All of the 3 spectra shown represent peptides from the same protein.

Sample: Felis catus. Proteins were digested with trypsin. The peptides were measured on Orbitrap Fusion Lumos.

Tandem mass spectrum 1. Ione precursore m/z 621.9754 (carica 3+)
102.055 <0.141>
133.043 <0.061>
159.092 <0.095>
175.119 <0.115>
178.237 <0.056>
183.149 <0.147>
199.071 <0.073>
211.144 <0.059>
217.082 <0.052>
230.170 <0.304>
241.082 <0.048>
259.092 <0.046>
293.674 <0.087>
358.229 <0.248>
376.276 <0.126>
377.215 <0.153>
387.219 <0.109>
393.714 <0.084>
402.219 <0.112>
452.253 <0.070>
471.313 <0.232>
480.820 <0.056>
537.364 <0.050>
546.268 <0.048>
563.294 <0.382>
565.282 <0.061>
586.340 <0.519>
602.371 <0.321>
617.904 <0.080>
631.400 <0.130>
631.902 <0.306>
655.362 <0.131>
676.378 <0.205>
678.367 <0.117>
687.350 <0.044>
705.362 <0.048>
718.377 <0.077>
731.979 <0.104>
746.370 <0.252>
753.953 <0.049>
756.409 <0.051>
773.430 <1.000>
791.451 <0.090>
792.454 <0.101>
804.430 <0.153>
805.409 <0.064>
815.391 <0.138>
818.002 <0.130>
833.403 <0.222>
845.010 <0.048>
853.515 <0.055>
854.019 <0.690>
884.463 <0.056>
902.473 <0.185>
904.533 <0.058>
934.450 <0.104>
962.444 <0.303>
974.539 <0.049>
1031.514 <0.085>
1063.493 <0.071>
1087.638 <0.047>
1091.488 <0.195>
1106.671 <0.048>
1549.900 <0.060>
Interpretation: [+229.1629]-QLDC[+57.0215]SEEPLWTTR
Est. probability: 99%
Peak assignments:
102.055 <0.141> "imm E"
133.043 <0.061> "imm C(cam)"
159.092 <0.095> "imm W"
175.119 <0.115> "y_1"
178.237 <0.056> "?"
183.149 <0.147> "PL-CO internal"
199.071 <0.073> "SE-H2O internal"
211.144 <0.059> "PL internal"
217.082 <0.052> "SE internal"
230.170 <0.304> "cleaved tag"
241.082 <0.048> "EE-H2O internal"
259.092 <0.046> "EE internal"
293.674 <0.087> "?"
358.229 <0.248> "b_1"
376.276 <0.126> "?"
377.215 <0.153> "y_3"
387.219 <0.109> "y_6^2+"
393.714 <0.084> "?"
402.219 <0.112> "?"
452.253 <0.070> "?"
471.313 <0.232> "b_2"
480.820 <0.056> "?"
537.364 <0.050> "?"
546.268 <0.048> "y_4-NH3"
563.294 <0.382> "y_4"
565.282 <0.061> "?"
586.340 <0.519> "b_3"
602.371 <0.321> "?"
617.904 <0.080> "?"
631.400 <0.130> "?"
631.902 <0.306> "?"
655.362 <0.131> "?"
676.378 <0.205> "y_5"
678.367 <0.117> "?"
687.350 <0.044> "?"
705.362 <0.048> "?"
718.377 <0.077> "a_4"
731.979 <0.104> "?"
746.370 <0.252> "b_4"
753.953 <0.049> "?"
756.409 <0.051> "y_6-NH3"
773.430 <1.000> "y_6"
791.451 <0.090> "?"
792.454 <0.101> "?"
804.430 <0.153> "?"
805.409 <0.064> "a_5"
815.391 <0.138> "b_5-H2O"
818.002 <0.130> "?"
833.403 <0.222> "b_5"
845.010 <0.048> "?"
853.515 <0.055> "?"
854.019 <0.690> "?"
884.463 <0.056> "y_7-H2O"
902.473 <0.185> "y_7"
904.533 <0.058> "?"
934.450 <0.104> "a_6"
962.444 <0.303> "b_6"
974.539 <0.049> "?"
1031.514 <0.085> "y_8"
1063.493 <0.071> "a_7"
1087.638 <0.047> "?"
1091.488 <0.195> "b_7"
1106.671 <0.048> "?"
1549.900 <0.060> "?"

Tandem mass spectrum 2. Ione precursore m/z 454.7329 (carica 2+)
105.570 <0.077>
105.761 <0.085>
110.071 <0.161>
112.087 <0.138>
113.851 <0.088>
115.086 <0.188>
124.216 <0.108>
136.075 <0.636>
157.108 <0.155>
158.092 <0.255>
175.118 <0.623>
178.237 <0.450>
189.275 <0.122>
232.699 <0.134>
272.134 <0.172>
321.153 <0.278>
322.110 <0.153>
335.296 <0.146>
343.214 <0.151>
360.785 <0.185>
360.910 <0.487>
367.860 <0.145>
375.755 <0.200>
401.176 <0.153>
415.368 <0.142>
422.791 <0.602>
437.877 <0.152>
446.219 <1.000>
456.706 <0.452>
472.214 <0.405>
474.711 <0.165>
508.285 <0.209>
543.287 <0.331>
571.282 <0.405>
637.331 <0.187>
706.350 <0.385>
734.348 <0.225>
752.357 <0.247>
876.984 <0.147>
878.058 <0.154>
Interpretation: RDEAVYR
Est. probability: 99%
Peak assignments:
105.570 <0.077> "?"
105.761 <0.085> "?"
110.071 <0.161> "?"
112.087 <0.138> "imm R-NH3"
113.851 <0.088> "?"
115.086 <0.188> "?"
124.216 <0.108> "?"
136.075 <0.636> "imm Y"
157.108 <0.155> "y_1-H2O"
158.092 <0.255> "y_1-NH3"
175.118 <0.623> "y_1"
178.237 <0.450> "?"
189.275 <0.122> "?"
232.699 <0.134> "?"
272.134 <0.172> "b_2"
321.153 <0.278> "y_2-NH3"
322.110 <0.153> "?"
335.296 <0.146> "?"
343.214 <0.151> "?"
360.785 <0.185> "?"
360.910 <0.487> "?"
367.860 <0.145> "?"
375.755 <0.200> "?"
401.176 <0.153> "b_3"
415.368 <0.142> "?"
422.791 <0.602> "?"
437.877 <0.152> "?"
446.219 <1.000> "prec-NH3^2+"
456.706 <0.452> "?"
472.214 <0.405> "b_4"
474.711 <0.165> "?"
508.285 <0.209> "y_4"
543.287 <0.331> "a_5"
571.282 <0.405> "b_5"
637.331 <0.187> "y_5"
706.350 <0.385> "a_6"
734.348 <0.225> "b_6"
752.357 <0.247> "y_6"
876.984 <0.147> "?"
878.058 <0.154> "?"

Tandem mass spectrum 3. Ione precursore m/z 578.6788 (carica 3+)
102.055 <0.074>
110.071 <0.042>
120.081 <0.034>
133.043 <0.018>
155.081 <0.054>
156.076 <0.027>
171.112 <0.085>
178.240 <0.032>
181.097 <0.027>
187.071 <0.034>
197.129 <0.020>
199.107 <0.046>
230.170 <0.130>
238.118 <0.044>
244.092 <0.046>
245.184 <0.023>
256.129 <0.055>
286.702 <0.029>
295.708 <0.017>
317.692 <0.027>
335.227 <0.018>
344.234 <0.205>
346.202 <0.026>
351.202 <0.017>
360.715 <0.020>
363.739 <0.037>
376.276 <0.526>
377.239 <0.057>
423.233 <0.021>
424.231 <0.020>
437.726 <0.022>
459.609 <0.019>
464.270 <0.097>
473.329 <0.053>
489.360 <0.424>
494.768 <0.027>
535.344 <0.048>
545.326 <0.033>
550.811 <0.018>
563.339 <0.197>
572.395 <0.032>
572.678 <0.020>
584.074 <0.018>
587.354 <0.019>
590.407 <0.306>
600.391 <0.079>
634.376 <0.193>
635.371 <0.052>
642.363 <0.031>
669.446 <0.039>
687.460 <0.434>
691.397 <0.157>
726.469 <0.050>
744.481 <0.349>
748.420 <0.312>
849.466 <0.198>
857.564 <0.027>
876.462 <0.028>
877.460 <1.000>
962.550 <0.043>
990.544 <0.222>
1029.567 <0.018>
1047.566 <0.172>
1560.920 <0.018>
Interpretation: [+229.1629]-FSVAGGELGPTLK[+229.1629]
Est. probability: 99%
Peak assignments:
102.055 <0.074> "imm E"
110.071 <0.042> "?"
120.081 <0.034> "imm F"
133.043 <0.018> "?"
155.081 <0.054> "GP internal"
156.076 <0.027> "?"
171.112 <0.085> "VA internal"
178.240 <0.032> "?"
181.097 <0.027> "PT-H2O internal"
187.071 <0.034> "GE internal"
197.129 <0.020> "?"
199.107 <0.046> "PT internal"
230.170 <0.130> "cleaved tag"
238.118 <0.044> "GPT-H2O internal"
244.092 <0.046> "GGE internal"
245.184 <0.023> "y_2^2+"
256.129 <0.055> "GPT internal"
286.702 <0.029> "y_3-H2O^2+"
295.708 <0.017> "y_3^2+"
317.692 <0.027> "?"
335.227 <0.018> "y_4-H2O^2+"
344.234 <0.205> "y_4^2+"
346.202 <0.026> "?"
351.202 <0.017> "?"
360.715 <0.020> "?"
363.739 <0.037> "y_5-H2O^2+"
376.276 <0.526> "y_1"
377.239 <0.057> "b_1"
423.233 <0.021> "?"
424.231 <0.020> "?"
437.726 <0.022> "?"
459.609 <0.019> "?"
464.270 <0.097> "b_2"
473.329 <0.053> "?"
489.360 <0.424> "y_2"
494.768 <0.027> "?"
535.344 <0.048> "a_3"
545.326 <0.033> "b_3-H2O"
550.811 <0.018> "?"
563.339 <0.197> "b_3"
572.395 <0.032> "y_3-H2O"
572.678 <0.020> "prec-H2O^3+"
584.074 <0.018> "?"
587.354 <0.019> "?"
590.407 <0.306> "y_3"
600.391 <0.079> "?"
634.376 <0.193> "b_4"
635.371 <0.052> "?"
642.363 <0.031> "?"
669.446 <0.039> "y_4-H2O"
687.460 <0.434> "y_4"
691.397 <0.157> "b_5"
726.469 <0.050> "y_5-H2O"
744.481 <0.349> "y_5"
748.420 <0.312> "b_6"
849.466 <0.198> "a_7"
857.564 <0.027> "y_6"
876.462 <0.028> "?"
877.460 <1.000> "b_7"
962.550 <0.043> "a_8"
990.544 <0.222> "b_8"
1029.567 <0.018> "?"
1047.566 <0.172> "b_9"
1560.920 <0.018> "?"

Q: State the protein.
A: Long-chain-fatty-acid--CoA ligase ACSBG1 (ACSBG1, A0ABI7Z3X1).

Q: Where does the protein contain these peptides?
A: QLDCSEEPLWTTR (141-153), RDEAVYR (721-727), FSVAGGELGPTLK (757-769).

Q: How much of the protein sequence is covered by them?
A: The peptides cover 33 of the 792 residues, i.e. 4%.